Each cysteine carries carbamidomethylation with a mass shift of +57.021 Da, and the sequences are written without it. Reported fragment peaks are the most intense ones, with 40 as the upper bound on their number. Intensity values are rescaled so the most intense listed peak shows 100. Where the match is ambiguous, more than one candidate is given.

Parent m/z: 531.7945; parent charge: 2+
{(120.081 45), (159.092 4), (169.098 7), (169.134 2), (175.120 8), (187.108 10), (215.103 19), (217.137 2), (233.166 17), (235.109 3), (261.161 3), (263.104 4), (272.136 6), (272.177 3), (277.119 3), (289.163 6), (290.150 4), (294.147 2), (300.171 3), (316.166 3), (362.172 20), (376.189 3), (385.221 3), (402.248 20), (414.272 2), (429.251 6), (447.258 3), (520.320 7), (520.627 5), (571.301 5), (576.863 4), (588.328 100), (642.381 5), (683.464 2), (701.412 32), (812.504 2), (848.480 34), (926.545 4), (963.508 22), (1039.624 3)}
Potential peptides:
* VDFIWINR 0.99
Theoretical neutral mass: 1061.5658 Da | Precursor mass error: +8.1 ppm | Protein match: NADPH oxidase 5 (NOX5, Q96PH1) | Measured neutral mass: 1061.574 Da | Order not fixed by the main ion series: none
Annotation:
- 588.328: y4
- 120.081: imm(F)
- 848.480: y6
- 701.412: y5
- 963.508: y7
- 362.172: b3
- 402.248: y3
- 215.103: b2
- 233.166: internal FI-CO
- 187.108: a2
- 175.120: y1
- 289.163: y2
- 272.136: y2-NH3
- 571.301: y4-NH3
- 159.092: imm(W)
- 263.104: internal DF
- 261.161: internal FI
- 300.171: internal IW
- 272.177: internal IW-CO
- 235.109: internal DF-CO
- 385.221: y3-NH3
- 376.189: internal DFI

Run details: The sample is from Homo sapiens. Proteolysis was carried out with trypsin. How were the ions fragmented? By HCD.